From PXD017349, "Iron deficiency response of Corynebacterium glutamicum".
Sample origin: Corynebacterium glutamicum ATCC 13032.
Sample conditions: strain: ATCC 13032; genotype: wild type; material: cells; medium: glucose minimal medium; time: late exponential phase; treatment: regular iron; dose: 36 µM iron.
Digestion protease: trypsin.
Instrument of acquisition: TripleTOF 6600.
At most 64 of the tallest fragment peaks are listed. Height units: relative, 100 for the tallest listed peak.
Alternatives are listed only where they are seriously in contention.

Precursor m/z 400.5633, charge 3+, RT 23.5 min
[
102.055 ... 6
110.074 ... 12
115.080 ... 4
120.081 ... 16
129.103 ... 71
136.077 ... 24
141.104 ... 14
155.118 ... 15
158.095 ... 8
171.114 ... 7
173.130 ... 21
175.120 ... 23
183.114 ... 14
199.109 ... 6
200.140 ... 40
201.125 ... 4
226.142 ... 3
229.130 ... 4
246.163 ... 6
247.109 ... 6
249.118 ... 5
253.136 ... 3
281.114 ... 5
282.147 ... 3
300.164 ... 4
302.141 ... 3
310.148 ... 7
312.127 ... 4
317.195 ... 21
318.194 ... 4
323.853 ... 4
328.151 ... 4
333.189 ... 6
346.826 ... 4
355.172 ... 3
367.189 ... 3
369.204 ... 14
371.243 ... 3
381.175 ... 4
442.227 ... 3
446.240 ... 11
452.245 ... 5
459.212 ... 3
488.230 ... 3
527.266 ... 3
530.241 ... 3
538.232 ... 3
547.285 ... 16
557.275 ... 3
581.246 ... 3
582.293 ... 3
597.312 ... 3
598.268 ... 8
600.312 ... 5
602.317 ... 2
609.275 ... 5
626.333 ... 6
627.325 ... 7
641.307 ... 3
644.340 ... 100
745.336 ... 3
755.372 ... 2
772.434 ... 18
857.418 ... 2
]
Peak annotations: y6 = 644.34 | a2 = 200.14 | y1 = 175.12 | IS-CO internal = 173.13 | y3 = 317.20 | y7 = 772.43 | y5 = 547.29 | IS-H2O internal = 183.11 | y4 = 446.24 | y1-NH3 = 158.10 | PT-CO internal = 171.11 | PT internal = 199.11 | y6-H2O = 626.33 | imm E = 102.06 | y2-NH3 = 229.13 | PTE internal = 328.15 | y3-NH3 = 300.16 | IS internal = 201.13
Rank 1: NISIKPTEAAR (0.99)
Modified residues: none
Formula: C51H90N16O17
Calculated monoisotopic mass: 1198.6670 Da
Intensity explained: 50%
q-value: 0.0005
From protein: DNA-directed RNA polymerase subunit beta' (rpoC, Q8NT25)